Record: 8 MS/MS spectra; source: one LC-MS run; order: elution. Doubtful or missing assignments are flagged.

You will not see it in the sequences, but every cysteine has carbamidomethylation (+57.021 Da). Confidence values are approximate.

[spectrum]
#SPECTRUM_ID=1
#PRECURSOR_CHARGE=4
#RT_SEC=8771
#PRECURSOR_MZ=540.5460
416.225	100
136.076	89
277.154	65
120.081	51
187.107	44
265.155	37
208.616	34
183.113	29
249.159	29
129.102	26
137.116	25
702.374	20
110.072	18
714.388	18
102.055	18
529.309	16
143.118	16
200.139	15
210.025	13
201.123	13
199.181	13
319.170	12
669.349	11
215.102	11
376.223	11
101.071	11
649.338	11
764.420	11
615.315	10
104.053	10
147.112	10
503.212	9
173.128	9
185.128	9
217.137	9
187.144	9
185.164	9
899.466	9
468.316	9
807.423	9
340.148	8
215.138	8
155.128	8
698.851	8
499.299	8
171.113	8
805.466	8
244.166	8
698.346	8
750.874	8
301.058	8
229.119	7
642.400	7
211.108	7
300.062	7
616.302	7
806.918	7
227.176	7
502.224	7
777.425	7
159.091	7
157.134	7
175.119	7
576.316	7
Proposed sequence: QVEYLVN[Deamidated]EKHIYLLPSGR, probability 85%
Precursor mass error: +5.8 ppm | Protein match: Aspartate aminotransferase, cytoplasmic (GOT1, P17174) | Organism: Homo sapiens
Assignments:
y1	175.119
y3	319.170
y4	416.225
y4++	208.616
y5	529.309
y5++	265.155
y6	642.400
y7	805.466
y12++	714.388
b2-NH3	211.108
b3-NH3	340.148
b4-H2O	502.224
b4-NH3	503.212
b5-H2O	615.315
b5-NH3	616.302
b11-NH3++	669.349
b12-NH3++	750.874
b13-H2O++	806.918
b13-NH3++	807.423
a1	101.071
a2	200.139
internal VN[Deamidated]-CO	187.107
internal LL-CO	199.181
internal VE-CO	201.123
internal VN[Deamidated]	215.102
internal LL	227.176
internal VE	229.119
internal YL-CO	249.159
internal YL	277.154
internal YLV	376.223
imm E	102.055
imm H	110.072
imm Y	136.076

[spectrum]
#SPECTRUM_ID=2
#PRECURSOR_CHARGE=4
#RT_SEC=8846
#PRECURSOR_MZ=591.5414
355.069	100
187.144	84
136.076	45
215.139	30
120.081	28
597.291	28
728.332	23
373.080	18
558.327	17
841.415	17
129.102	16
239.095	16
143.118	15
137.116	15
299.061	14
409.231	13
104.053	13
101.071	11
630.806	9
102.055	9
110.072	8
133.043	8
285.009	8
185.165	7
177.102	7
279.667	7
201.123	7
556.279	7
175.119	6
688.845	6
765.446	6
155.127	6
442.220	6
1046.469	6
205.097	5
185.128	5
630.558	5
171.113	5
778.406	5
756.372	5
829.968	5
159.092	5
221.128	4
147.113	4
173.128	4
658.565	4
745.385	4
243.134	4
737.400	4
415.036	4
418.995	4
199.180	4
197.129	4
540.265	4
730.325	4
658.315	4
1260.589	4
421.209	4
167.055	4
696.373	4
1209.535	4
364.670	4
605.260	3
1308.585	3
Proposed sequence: TIIDKSSEN[Deamidated]GVDYVIMGMPHR, probability 90%
Precursor mass error: +2.9 ppm | Protein match: 2-oxoglutarate dehydrogenase complex component E1 (OGDH, Q02218) | Organism: Homo sapiens
Assignments:
y1	175.119
y3	409.231
y4	540.265
y5	597.291
y6	728.332
y6++	364.670
y7	841.415
y7++	421.209
b2	215.139
b12	1260.589
b12++	630.806
b2-H2O	197.129
a2	187.144
imm E	102.055
imm M	104.053
imm H	110.072
imm Y	136.076

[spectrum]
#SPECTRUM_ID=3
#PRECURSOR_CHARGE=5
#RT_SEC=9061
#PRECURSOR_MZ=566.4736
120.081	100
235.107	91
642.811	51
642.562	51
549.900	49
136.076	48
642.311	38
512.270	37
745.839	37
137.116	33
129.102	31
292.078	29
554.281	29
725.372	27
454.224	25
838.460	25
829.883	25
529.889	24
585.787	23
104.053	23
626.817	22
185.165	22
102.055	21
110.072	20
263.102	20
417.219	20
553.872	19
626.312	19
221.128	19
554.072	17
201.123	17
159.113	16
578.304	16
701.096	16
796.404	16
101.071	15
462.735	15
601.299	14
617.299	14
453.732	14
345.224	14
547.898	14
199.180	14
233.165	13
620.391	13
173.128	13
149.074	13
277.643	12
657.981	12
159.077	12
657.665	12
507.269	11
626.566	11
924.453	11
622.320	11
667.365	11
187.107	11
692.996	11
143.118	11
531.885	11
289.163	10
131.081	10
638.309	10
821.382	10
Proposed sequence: DFTFNKDGFRDFPAM[Oxidation]VQELHQGGR, probability 90%
Precursor mass error: +6.3 ppm | Protein match: Lysosomal alpha-glucosidase (GAA, P10253) | Organism: Homo sapiens
Assignments:
y3	289.163
y4	417.219
y5	554.281
y5++	277.643
y6	667.365
y7	796.404
y8++	462.735
y9++	512.270
y10++	585.787
b2	263.102
b12++	745.839
b14++	829.883
y8-H2O++	453.732
y8-NH3++	454.224
a2	235.107
imm Q	101.071
imm E	102.055
imm M	104.053
imm H	110.072
imm F	120.081

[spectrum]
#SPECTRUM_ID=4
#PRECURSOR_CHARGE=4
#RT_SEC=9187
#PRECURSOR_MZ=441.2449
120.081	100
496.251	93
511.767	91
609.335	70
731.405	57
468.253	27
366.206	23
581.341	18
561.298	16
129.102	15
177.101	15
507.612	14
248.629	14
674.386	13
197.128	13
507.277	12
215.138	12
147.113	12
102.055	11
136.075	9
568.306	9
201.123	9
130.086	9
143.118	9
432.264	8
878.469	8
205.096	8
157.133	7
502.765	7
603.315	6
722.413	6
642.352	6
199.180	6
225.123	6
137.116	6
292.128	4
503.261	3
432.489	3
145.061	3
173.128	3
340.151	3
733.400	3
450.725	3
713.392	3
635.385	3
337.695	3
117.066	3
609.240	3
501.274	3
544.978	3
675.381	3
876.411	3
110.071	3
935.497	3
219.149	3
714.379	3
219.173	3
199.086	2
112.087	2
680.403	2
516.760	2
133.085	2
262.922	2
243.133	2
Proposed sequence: ELDRLLSGFGLEREK, probability 99%
Precursor mass error: +4.8 ppm | Protein match: Tensin-1 (TNS1, Q9HBL0) | Organism: Homo sapiens
Assignments:
y1	147.113
y3	432.264
y4	561.298
y5	674.386
y5++	337.695
y6	731.405
y6++	366.206
y7	878.469
y8	935.497
y8++	468.253
y9++	511.767
y10++	568.306
y13+++	507.277
y14+++	544.978
b2	243.133
y1-H2O	129.102
y1-NH3	130.086
y6-H2O	713.392
y6-NH3	714.379
y9-H2O++	502.765
y9-NH3++	503.261
b2-H2O	225.123
b3-H2O	340.151
b4-H2O	496.251
b4-H2O++	248.629
b5-H2O	609.335
b6-H2O	722.413
a1	102.055
a2	215.138
internal SG-CO	117.066
internal SG	145.061
internal LS-CO	173.128
internal GF-CO	177.101
internal LS	201.123
internal GF	205.096
internal SGF	292.128
imm R-NH3	112.087
imm F	120.081
y13+++ 13C	507.612

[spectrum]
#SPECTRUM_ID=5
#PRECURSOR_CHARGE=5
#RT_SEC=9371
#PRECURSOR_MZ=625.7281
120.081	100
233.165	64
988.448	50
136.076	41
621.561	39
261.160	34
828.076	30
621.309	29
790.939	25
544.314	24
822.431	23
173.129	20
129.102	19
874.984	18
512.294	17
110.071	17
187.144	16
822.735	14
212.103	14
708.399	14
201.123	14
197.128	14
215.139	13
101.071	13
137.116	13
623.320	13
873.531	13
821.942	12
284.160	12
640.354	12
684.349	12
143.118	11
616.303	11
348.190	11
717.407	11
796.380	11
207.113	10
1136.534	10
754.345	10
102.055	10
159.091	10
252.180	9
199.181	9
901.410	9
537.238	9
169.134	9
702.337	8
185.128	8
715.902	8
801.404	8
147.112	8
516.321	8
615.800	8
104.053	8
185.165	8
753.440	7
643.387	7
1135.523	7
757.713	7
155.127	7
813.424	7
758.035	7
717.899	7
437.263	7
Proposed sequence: FLSPVVPNYDNVHPN[Deamidated]YHKEPFLQQLK, probability 65%; alternatively FLSPVVPNYDNVHPNYHKEPFLQQLK via the M+1 peak, probability 15%; alternatively FLSPVVPNYDN[Deamidated]VHPNYHKEPFLQQLK, probability 5%; alternatively FLSPVVPN[Deamidated]YDNVHPNYHKEPFLQQLK, probability 5%
Protein match: Eukaryotic translation initiation factor 3 subunit L (EIF3L, Q9Y262) | Organism: Homo sapiens
Assignments (best match):
y1	147.112
y4	516.321
y7	873.531
y7++	437.263
y11++	715.902
y13++	821.942
y18+++	757.713
y20+++	828.076
b2	261.160
b3	348.190
b5	544.314
b6	643.387
y1-H2O	129.102
y13-NH3++	813.424
a2	233.165
internal SPV	284.160
imm Q	101.071
imm E	102.055
imm H	110.071
imm F	120.081
imm Y	136.076

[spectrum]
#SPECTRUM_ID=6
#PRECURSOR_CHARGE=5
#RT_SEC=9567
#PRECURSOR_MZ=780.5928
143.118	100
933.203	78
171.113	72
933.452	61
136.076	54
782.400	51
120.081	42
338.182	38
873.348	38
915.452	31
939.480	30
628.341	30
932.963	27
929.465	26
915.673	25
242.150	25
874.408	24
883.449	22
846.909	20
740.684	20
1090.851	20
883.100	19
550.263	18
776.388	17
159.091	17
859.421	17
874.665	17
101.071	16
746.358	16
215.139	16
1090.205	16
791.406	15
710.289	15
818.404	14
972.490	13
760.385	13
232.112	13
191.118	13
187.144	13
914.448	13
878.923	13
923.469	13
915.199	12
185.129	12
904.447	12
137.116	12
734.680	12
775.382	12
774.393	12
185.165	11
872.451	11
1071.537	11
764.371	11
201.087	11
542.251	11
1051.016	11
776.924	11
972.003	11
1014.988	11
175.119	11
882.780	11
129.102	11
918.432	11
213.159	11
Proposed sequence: AVAFQNPQTHVIENLHAAAYRN[Deamidated]ALANPLYCPDYR, probability 35%; alternatively AVAFQNPQTHVIENLHAAAYRNALAN[Deamidated]PLYCPDYR, probability 20%; alternatively AVAFQNPQTHVIENLHAAAYRNALANPLYCPDYR via the M+1 peak, probability 15%; alternatively AVAFQNPQTHVIEN[Deamidated]LHAAAYRNALANPLYCPDYR, probability 10%
Assignments (best match):
y1	175.119
y2	338.182
y4	550.263
y5	710.289
y6	873.348
y8++	542.251
y17++	1014.988
y19+++	746.358
y28+++	1090.205
b2	171.113
b3	242.150
b26+++	939.480
a2	143.118
imm Q	101.071
imm F	120.081
imm Y	136.076

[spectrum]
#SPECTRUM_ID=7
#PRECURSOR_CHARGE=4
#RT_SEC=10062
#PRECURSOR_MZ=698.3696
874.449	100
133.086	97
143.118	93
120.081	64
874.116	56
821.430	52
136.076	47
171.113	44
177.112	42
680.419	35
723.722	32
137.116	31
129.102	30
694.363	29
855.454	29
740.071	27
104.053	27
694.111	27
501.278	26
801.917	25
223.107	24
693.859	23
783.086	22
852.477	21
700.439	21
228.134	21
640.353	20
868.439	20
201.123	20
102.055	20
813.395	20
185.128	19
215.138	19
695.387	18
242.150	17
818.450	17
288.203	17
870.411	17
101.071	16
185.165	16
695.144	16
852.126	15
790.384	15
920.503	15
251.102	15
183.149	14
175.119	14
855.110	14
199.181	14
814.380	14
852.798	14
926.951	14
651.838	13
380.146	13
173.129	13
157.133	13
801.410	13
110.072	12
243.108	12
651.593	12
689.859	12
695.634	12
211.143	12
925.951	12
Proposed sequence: GLGTDEDAIISVLAYRN[Deamidated]TAQRQEIR, probability 55%; alternatively GLGTDEDAIISVLAYRNTAQRQEIR via the M+1 peak, probability 25%; alternatively GLGTDEDAIISVLAYRNTAQ[Deamidated]RQEIR, probability 5%
Protein match: Annexin A4 (ANXA4, P09525) | Organism: Homo sapiens
Assignments (best match):
y1	175.119
y2	288.203
y8++	501.278
y16+++	640.353
y19+++	740.071
y20+++	783.086
y21+++	821.430
y22+++	855.110
y23+++	874.116
b2	171.113
b3	228.134
y13-NH3++	801.917
a2	143.118
parent-H2O++++	693.859
parent-NH3++++	694.111
imm Q	101.071
imm E	102.055
imm Y	136.076
parent-NH3++++ 13C	694.363
y23+++ 13C	874.449

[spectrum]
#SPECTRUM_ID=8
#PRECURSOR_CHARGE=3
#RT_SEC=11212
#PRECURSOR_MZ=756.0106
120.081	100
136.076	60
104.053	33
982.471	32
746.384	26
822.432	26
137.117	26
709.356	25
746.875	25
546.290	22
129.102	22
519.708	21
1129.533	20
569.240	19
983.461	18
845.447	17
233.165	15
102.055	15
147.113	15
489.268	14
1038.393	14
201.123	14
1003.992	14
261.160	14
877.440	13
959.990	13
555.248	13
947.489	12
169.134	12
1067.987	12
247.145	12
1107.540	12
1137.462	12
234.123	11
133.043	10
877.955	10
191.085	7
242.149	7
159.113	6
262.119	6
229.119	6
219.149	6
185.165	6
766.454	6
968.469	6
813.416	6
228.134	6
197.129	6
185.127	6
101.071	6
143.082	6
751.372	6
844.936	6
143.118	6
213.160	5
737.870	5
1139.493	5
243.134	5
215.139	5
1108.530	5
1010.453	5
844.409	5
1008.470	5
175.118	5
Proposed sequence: MN[Deamidated]CDRVFNVFCLYGNVEK, probability 70%; alternatively MNCDRVFN[Deamidated]VFCLYGNVEK, probability 25%
Same sequence; the site is what is uncertain.
Protein match: Heterogeneous nuclear ribonucleoprotein L (HNRNPL, P14866) | Organism: Homo sapiens
Assignments (best match):
y1	147.113
y4	489.268
y5	546.290
y6	709.356
y7	822.432
y8	982.471
y9	1129.533
y17++	1067.987
b8	1038.393
b8++	519.708
b9	1137.462
b9++	569.240
y1-H2O	129.102
internal VE-CO	201.123
internal VF-CO	219.149
internal VE	229.119
internal FN-CO	234.123
internal VF	247.145
internal FN	262.119
imm E	102.055
imm M	104.053
imm F	120.081
imm C(cam)	133.043
imm Y	136.076

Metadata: The material is from Homo sapiens. Sample conditions: material: prostate tissue (FFPE radical prostatectomy); extract: whole cell protein extract, SAX fractionated; method: Super-SILAC spike-in reference, Q Exactive. Proteins were subjected to digestion with trypsin. MS2 fragmentation method: HCD.